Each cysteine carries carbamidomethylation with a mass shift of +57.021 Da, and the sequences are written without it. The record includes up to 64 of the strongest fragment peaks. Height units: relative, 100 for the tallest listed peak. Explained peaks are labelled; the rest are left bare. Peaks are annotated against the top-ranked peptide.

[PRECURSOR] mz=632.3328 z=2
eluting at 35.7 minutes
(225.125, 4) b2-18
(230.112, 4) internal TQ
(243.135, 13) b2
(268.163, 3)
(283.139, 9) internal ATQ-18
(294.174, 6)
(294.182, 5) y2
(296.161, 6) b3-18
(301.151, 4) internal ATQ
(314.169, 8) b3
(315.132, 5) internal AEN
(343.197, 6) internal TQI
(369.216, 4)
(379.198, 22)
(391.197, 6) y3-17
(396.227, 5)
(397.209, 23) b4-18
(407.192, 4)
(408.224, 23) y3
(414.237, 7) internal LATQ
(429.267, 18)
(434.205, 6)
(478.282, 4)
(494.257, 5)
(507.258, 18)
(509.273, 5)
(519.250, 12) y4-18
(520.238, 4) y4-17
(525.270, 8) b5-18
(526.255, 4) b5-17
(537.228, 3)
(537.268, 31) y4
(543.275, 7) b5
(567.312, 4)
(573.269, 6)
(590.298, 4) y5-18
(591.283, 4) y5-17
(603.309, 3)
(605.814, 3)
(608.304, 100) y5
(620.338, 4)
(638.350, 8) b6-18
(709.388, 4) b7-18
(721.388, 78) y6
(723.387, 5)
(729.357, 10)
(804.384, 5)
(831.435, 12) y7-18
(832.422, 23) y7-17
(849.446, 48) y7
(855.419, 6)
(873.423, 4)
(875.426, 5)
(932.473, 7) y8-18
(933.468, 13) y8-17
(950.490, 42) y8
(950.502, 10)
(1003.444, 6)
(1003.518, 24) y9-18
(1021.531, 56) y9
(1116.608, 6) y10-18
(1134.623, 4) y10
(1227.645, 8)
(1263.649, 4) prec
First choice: ELATQIAENFK - very high
Mods: none
Chemical formula: C56H90N14O19
Cleavages seen: 9 of 10
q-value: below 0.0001
Protein: DEAD-box ATP-dependent RNA helicase RhpA (CCNA_00878, A0A0H3C5T6)
Protein positions: 86-96
Taxon: Caulobacter vibrioides
Measured neutral mass: 1262.651 Da

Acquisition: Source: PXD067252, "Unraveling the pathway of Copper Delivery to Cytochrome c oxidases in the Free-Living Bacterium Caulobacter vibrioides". Organism of origin: Caulobacter vibrioides NA1000. Conditions of this sample: strain: NA1000; material: whole cells. Digestion of the proteins employed trypsin. The data come from timsTOF Pro.